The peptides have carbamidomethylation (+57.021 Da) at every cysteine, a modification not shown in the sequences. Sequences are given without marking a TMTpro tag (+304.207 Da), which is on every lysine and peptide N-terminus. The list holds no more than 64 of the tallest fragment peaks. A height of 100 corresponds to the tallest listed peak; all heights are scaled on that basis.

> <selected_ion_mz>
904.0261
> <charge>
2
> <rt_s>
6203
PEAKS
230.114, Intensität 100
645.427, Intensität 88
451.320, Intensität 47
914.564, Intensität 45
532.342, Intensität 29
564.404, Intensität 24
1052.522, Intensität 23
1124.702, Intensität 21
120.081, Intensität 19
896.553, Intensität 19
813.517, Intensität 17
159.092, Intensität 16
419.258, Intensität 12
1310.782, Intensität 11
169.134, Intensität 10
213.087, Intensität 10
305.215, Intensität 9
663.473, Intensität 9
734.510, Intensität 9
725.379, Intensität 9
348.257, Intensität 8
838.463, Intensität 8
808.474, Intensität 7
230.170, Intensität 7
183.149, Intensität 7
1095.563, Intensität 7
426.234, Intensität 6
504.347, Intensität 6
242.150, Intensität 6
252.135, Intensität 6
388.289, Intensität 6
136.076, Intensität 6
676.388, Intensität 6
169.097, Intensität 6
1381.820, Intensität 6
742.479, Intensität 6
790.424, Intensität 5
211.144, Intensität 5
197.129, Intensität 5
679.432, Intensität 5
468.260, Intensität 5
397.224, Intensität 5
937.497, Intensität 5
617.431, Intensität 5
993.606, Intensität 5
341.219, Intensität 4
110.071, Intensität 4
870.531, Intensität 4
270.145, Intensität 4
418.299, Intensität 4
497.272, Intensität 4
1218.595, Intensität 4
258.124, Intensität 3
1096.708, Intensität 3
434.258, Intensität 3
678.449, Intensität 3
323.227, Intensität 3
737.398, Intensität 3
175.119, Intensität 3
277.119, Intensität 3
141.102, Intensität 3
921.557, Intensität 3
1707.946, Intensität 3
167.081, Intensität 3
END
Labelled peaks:
230.114,y2+ +PN
426.234,y4+ +PV
497.272,y5+ +A
419.258,b1+ +N
532.342,b2+ +I
645.427,b3+ +L
742.479,b4+ +P
813.517,b5+ +A
914.564,b6+ +T
1124.702,b8+ +PI
1310.782,b9+ +W
1381.820,b10+ +A
213.087,y2-NH3+
896.553,b6-H2O+
993.606,b7-H2O+
504.347,a2+
617.431,a3+
1096.708,a8+
141.102,internal-PA-CO
169.097,internal-PA
169.134,internal-PV-CO
183.149,internal-LP-CO
197.129,internal-PV
211.144,internal-LP
252.135,internal-PAT-H2O
258.124,internal-WA
270.145,internal-PAT
397.224,internal-PIW
468.260,internal-PIWA
159.092,immonium W
305.215,intact tag
Best candidate: NILPATPIWAPVPN
Confidence in the match: firm, 99%
Lower-ranked matches: none found
Monoisotopic mass: 1806.0364 Da | Mass error: +0.7 ppm | Bonds covered: 10 of 13 | Source protein: SEC24 homolog B, COPII coat complex component (Sec24b, A0ABK0LR69) | Taxon: Rattus norvegicus | Stretches of unproven order: P7-I8, P11-V12, P13-N14

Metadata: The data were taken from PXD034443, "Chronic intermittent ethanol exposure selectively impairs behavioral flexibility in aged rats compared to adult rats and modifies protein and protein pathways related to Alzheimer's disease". The sample was obtained from Rattus norvegicus. Conditions of this sample: material: hippocampus; time: young adult (8 weeks old at start); tmt mix: ethanol gavage and water gavage rats; fraction: 16. Enzyme used for proteolysis: trypsin. The spectra were recorded on Q Exactive HF.